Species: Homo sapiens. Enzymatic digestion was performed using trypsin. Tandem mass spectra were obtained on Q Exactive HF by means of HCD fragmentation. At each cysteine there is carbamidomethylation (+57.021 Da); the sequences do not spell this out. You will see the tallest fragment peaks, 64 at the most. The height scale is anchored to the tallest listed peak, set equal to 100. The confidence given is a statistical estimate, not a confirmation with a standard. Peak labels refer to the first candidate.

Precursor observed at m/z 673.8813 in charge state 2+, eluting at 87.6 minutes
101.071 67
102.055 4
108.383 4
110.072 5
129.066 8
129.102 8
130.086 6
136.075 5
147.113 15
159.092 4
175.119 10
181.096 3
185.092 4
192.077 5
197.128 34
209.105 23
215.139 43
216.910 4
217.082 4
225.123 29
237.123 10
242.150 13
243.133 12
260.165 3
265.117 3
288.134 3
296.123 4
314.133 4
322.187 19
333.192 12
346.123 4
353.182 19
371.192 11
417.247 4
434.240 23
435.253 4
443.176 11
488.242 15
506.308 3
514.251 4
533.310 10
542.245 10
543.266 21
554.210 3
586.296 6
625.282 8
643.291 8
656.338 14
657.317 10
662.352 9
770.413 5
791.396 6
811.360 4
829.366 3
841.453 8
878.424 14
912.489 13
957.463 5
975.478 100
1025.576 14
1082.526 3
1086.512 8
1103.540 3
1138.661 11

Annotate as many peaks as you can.
175.12 = y(1), 586.30 = y(6), 770.41 = y(8), 841.45 = y(9), 912.49 = y(10), 1025.58 = y(11), 1138.66 = y(12), 209.11 = b(2), 322.19 = b(3), 506.31 = b(5), 102.06 = imm. E, 110.07 = imm. H

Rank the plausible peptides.
1) AHLLAAALGPAGER (99%)
Probable co-eluting peptide: ELQPSEEVTWK/2 at m/z 673.34, with 147.11 = y(1), 243.13 = b(2), 333.19 = y(2), 371.19 = b(3), 434.24 = y(3), 533.31 = y(4), 662.35 = y(5), 791.40 = y(6), 878.42 = y(7), 975.48 = y(8), 1103.54 = y(9)